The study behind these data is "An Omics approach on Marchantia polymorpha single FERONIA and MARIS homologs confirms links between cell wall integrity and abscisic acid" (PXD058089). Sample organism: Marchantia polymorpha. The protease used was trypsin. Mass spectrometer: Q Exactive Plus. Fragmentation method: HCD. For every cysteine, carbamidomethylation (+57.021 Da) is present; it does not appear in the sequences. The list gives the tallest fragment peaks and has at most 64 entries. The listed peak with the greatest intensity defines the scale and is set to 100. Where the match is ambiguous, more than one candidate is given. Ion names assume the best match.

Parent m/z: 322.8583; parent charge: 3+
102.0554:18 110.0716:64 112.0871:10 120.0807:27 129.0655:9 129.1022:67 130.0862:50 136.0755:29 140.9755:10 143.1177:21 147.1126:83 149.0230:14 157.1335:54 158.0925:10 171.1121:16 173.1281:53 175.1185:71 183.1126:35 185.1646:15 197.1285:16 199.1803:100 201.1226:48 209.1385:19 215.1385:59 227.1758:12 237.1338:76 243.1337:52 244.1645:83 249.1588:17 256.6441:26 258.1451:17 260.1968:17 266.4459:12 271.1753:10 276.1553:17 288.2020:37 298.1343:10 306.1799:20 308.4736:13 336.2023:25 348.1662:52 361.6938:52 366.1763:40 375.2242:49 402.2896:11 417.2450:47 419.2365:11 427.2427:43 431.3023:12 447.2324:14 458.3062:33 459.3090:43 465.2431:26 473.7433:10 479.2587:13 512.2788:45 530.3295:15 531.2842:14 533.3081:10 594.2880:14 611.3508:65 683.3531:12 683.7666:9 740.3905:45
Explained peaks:
mz,ion
102.0554,immonium E
110.0716,immonium H
129.1022,y1-H2O
130.0862,y1-NH3
147.1126,y1
199.1803,a2
227.1758,b2
256.6441,y4^2
258.1451,y2-H2O
276.1553,y2
306.1799,y5^2
336.2023,int(VHV)
348.1662,int(EVH-H2O)
361.6938,y6-H2O^2
366.1763,int(EVH)
375.2242,y3
427.2427,y7^2
465.2431,int(EVHV)
479.2587,int(LEVH)
512.2788,y4
611.3508,y5
740.3905,y6
Peptide candidates:
1. LLEVHVEK (prob. 0.99)
Mods: none | Molecular formula: C44H75N11O13 | Theoretical neutral mass: 965.5546 Da | Error: -1.6 ppm | Bonds covered: 7 of 7 | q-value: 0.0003 | Organism: Marchantia polymorpha | Measured neutral mass: 965.553 Da | Order not fixed by the main ion series: none